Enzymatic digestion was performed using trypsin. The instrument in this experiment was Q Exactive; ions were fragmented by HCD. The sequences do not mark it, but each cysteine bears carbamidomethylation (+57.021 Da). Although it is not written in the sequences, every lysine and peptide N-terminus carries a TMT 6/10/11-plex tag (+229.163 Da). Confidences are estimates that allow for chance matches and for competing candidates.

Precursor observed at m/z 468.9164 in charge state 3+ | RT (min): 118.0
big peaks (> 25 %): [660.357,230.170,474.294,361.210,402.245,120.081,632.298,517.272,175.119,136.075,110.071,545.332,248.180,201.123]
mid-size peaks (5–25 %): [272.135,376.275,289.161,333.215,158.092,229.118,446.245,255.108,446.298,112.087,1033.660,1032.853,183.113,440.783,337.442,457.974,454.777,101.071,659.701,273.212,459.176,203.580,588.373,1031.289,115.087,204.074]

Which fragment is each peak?
y1 +R: 175.119
y2 +N: 289.161
y3 +L: 402.245
y4 +D: 517.272
y5 +D: 632.298
b1 +M: 361.210
b2 +L: 474.294
b3 +A: 545.332
b4 +D: 660.357
y1-NH3: 158.092
y2-NH3: 272.135
a1: 333.215
a2: 446.298
internal DL-CO: 201.123
internal DL: 229.118
R-NH3 immonium: 112.087
whole tag: 230.170

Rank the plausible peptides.
  MLADLDDLNR	very high, 99%

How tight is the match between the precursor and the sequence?
Error -0.6 ppm vs. calculated m/z 468.9167.

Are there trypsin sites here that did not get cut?
None present.